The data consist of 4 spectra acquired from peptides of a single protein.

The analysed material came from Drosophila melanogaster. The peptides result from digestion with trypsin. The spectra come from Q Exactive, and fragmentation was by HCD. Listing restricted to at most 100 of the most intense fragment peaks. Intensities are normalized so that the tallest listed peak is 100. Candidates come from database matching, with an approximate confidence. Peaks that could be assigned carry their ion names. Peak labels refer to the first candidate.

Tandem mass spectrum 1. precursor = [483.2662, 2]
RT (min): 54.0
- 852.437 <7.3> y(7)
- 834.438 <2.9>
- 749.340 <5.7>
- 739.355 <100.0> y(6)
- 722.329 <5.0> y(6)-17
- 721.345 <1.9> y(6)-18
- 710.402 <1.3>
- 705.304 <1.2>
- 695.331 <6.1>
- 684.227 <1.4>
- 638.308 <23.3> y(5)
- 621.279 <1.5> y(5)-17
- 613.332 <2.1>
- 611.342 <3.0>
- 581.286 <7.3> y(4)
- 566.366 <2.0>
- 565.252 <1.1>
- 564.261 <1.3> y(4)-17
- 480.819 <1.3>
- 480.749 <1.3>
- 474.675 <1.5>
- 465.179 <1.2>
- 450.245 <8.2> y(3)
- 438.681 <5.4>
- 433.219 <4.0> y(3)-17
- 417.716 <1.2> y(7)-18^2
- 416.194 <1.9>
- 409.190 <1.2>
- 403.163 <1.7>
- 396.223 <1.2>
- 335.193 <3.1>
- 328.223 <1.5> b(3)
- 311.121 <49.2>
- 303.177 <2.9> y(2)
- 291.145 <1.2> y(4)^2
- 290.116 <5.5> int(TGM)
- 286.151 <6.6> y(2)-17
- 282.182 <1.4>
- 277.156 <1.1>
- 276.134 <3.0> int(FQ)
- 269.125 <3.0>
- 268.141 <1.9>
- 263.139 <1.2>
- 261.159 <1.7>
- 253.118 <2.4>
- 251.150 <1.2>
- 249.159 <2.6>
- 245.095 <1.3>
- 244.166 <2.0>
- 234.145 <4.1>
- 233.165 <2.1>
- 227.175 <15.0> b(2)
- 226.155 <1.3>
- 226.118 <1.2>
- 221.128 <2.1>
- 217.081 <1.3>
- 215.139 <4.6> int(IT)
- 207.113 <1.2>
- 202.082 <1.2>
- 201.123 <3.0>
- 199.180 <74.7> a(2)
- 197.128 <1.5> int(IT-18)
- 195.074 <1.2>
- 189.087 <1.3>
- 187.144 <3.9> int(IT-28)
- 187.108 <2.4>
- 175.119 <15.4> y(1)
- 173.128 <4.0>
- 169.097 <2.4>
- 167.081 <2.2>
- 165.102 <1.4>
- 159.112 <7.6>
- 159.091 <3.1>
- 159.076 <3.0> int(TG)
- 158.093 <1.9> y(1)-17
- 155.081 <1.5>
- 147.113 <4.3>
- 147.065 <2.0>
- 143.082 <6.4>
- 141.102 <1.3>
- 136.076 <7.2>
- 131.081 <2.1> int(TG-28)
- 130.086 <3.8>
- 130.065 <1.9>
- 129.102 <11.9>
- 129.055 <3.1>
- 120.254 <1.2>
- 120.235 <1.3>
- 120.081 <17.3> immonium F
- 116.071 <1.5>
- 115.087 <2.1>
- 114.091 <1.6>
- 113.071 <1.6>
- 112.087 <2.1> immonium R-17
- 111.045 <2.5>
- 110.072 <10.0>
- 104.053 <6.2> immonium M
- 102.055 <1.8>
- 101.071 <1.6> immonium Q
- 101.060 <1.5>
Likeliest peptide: LITGMFQR [0.99]

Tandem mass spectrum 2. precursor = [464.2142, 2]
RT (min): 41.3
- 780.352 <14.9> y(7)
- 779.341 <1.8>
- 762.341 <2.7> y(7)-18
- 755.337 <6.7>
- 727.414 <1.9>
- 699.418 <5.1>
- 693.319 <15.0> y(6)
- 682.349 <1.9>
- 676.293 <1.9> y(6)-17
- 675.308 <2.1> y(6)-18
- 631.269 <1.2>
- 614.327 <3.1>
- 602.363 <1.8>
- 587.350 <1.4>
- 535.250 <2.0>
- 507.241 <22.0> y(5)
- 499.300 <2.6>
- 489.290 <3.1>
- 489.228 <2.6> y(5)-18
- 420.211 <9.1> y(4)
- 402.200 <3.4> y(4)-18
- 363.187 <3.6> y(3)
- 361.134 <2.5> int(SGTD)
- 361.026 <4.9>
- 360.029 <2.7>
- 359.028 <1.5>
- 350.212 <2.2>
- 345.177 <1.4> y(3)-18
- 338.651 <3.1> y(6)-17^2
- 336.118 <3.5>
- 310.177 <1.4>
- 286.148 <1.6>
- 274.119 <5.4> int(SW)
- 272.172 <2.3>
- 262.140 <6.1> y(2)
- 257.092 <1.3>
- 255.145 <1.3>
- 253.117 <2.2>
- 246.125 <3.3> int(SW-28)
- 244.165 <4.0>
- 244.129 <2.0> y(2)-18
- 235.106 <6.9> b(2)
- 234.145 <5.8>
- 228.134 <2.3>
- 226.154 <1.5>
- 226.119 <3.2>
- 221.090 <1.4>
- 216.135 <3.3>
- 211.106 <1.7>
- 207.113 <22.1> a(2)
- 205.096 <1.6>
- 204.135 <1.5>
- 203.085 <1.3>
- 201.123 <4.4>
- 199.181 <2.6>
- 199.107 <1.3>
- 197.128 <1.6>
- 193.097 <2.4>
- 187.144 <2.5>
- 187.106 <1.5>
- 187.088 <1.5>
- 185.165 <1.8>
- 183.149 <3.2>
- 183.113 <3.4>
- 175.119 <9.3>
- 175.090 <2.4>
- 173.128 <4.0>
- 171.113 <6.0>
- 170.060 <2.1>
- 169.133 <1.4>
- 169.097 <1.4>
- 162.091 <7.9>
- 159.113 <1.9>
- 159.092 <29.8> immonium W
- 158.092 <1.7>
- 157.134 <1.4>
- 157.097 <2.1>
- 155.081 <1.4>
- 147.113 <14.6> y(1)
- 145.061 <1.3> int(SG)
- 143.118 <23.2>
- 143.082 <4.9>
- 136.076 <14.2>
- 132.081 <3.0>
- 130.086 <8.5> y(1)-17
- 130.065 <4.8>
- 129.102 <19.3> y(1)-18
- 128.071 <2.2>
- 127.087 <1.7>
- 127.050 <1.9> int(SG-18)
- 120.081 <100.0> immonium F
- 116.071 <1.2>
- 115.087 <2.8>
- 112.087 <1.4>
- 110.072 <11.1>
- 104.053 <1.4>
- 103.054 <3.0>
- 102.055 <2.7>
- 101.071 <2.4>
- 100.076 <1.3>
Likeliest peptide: FSWSGTDK [0.99]

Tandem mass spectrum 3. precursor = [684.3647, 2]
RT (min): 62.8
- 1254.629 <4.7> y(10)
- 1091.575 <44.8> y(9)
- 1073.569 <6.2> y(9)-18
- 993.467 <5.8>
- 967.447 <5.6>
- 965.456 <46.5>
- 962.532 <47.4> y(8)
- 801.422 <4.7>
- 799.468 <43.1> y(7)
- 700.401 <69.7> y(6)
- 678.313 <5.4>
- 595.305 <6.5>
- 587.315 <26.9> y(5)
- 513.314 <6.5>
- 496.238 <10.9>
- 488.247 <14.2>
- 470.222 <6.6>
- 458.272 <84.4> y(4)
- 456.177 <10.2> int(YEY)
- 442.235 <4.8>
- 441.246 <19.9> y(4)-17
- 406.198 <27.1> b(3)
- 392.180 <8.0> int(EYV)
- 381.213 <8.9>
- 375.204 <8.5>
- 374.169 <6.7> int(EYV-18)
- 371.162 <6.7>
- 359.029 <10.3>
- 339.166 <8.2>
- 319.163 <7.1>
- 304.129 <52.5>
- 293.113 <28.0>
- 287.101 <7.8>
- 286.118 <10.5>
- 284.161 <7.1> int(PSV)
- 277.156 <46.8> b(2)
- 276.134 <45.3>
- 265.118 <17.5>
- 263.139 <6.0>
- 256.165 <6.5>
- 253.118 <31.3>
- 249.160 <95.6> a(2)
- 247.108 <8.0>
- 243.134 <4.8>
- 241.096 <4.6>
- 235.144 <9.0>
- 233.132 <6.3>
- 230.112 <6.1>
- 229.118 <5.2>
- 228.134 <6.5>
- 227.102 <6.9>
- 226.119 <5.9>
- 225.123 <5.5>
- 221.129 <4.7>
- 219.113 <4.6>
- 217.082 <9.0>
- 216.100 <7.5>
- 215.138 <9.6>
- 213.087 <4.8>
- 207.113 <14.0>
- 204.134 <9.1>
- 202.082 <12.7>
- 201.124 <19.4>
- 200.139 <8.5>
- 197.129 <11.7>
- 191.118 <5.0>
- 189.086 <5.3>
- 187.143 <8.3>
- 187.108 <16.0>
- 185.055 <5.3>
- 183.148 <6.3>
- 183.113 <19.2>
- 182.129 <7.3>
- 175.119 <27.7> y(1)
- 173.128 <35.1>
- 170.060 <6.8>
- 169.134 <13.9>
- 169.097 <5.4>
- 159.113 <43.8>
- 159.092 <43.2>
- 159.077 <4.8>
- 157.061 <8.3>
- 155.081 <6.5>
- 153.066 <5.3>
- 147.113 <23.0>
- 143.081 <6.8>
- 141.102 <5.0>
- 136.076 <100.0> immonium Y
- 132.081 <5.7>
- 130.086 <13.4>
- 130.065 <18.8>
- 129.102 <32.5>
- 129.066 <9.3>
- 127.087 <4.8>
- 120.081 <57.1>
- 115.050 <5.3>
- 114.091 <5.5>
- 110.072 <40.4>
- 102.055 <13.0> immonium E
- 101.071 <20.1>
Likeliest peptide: LYEYVLEPSVR [0.99]

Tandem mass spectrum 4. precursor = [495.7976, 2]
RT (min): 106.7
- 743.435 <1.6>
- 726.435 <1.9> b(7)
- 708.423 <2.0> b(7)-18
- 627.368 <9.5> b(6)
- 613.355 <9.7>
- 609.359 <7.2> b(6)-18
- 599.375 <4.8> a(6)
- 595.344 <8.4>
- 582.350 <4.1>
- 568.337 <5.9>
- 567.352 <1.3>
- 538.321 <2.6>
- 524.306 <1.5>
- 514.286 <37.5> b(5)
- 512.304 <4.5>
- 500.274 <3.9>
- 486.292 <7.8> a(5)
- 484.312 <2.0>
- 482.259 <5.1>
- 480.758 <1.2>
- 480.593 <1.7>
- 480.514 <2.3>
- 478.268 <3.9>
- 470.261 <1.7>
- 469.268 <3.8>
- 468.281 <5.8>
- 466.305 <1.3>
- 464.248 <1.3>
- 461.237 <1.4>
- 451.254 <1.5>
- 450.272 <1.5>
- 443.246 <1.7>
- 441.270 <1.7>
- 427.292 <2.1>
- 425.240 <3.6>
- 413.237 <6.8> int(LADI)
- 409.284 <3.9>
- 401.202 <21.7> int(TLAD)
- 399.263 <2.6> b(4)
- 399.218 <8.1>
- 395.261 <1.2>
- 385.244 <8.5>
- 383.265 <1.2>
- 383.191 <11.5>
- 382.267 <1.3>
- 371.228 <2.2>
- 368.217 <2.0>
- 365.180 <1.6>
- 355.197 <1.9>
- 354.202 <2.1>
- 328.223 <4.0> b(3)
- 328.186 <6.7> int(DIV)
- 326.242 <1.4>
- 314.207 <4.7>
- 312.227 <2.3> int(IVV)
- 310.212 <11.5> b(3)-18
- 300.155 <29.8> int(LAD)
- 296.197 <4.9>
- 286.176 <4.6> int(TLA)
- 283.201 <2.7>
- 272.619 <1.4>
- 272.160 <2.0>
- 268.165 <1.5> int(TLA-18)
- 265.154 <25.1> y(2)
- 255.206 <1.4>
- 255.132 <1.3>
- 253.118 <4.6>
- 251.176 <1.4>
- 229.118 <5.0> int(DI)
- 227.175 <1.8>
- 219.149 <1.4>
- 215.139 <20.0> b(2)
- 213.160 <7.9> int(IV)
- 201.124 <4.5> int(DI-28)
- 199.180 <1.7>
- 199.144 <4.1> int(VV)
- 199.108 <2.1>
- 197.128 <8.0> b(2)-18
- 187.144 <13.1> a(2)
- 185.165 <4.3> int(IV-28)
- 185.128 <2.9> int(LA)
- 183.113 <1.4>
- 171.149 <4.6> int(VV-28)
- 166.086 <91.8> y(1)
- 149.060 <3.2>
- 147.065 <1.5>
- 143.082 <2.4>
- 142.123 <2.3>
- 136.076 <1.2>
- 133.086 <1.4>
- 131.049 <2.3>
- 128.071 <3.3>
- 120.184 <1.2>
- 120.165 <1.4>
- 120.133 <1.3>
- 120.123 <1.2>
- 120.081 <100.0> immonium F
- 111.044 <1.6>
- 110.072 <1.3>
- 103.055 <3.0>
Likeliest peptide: ITLADIVVF [0.99]

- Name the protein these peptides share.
  Elongation factor 1-gamma (eEF1gamma, Q9NJH0).

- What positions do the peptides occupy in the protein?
  ITLADIVVF (153-161), LYEYVLEPSVR (167-177), LITGMFQR (336-343), FSWSGTDK (412-419).

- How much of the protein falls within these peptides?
  Of 431 residues, they cover 36 (8%).